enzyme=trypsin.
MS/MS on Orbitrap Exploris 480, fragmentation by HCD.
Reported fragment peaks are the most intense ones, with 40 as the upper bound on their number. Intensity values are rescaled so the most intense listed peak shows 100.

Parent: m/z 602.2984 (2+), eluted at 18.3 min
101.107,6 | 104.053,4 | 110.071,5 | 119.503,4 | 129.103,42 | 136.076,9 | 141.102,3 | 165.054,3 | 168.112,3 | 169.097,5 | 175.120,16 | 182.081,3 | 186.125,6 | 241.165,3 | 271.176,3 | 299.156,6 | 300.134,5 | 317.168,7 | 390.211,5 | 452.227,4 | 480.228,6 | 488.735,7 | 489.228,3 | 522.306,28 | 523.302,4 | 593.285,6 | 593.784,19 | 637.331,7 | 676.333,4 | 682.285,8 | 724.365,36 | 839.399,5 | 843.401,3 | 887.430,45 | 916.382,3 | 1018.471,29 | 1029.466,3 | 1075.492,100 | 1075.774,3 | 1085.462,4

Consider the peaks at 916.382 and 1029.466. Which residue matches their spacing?
The peaks are 113.084 apart, matching leucine or isoleucine (L/I) with residue mass 113.084.

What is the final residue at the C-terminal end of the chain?
Arginine, i.e. R.

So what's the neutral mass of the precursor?
Take the m/z, subtract 1.00728, multiply what remains by 2, and you get 1202.582 Da.

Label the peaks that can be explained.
{"175.120": "y1", "522.306": "y4", "637.331": "y5", "724.365": "y6", "887.430": "y7", "1018.471": "y8", "1075.492": "y9", "186.125": "b2", "317.168": "b3", "480.228": "b4", "682.285": "b6", "916.382": "b8", "1029.466": "b9", "271.176": "y2-NH3", "168.112": "b2-H2O", "169.097": "b2-NH3", "299.156": "b3-H2O", "101.107": "a1", "593.784": "parent-NH3++", "104.053": "immonium M", "136.076": "immonium Y"}

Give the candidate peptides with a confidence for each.
KGMYSDYALR (high, 99%)

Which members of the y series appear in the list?
y1, y4, y5, y6, y7, y8 and y9.

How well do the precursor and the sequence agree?
By calculation the m/z is 602.2950, which means an error of +5.7 ppm.